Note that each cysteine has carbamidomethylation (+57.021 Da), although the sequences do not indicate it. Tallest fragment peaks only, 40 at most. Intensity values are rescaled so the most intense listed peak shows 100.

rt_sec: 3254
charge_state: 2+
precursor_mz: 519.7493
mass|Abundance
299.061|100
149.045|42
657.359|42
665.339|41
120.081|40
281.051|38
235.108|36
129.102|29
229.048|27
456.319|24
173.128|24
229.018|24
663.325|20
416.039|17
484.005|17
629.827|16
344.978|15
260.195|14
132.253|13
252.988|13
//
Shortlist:
* FSM[Oxidation]PGDQIK	90%
Molecular formula: C45H71N11O15S
Precursor error: -1.1 ppm
Backbone bonds with an ion: 3 of 8
Observed mass: 1037.484 Da
Order taken from the database: F1-S2, P4-Q7, I8-K9
Explained peaks: [(260.20, "y2"), (657.36, "y6"), (235.11, "b2"), (129.10, "y1-H2O"), (120.08, "Imm-F")]

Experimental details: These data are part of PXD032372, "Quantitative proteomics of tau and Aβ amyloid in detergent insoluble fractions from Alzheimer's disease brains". Derived from Homo sapiens. Sample details: material: frontal cortex; clinical group: Alzheimer's disease. The digest was prepared with trypsin. Spectra from Orbitrap Eclipse, fragmentation method HCD.